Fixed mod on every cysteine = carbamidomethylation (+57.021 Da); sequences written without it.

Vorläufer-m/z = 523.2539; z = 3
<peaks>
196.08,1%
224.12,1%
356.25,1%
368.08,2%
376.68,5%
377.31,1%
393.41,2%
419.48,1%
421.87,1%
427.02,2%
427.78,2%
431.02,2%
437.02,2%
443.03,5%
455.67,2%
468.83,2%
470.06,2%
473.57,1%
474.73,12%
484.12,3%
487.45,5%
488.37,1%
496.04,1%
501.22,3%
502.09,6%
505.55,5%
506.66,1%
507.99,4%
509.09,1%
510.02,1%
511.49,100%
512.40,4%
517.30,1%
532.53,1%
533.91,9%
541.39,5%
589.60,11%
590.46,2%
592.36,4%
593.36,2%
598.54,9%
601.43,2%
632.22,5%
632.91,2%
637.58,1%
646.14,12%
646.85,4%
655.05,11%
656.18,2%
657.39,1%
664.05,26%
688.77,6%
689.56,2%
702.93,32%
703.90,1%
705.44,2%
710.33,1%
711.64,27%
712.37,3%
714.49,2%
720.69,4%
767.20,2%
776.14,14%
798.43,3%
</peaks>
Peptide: QIMENAEINNIIK + a calcium ion in place of two protons (+37.947 Da) (site open)
How sure: fairly confident
Alternatives: nothing close
Interpreted peaks:
427.78	b7++
487.45	y4
488.37	y4 isotope
502.09	b4
533.91	y9++
541.39	b9++
598.54	y10++ or b10++
601.43	y5
655.05	b11++ or y11-H2O++
664.05	y11++
711.64	b12++ or y12-H2O++

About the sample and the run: Sample organism: Homo sapiens. Sample conditions: strain: HEK293 (protein source); material: recombinant deubiquitinated TOP2B protein, gel band; method: nano C18 LC-MS/MS, LTQ-Orbitrap Velos Pro, CID top-10. enzyme=trypsin. The method of fragmentation was CID. Expect fragment mass errors of up to 0.5 m/z.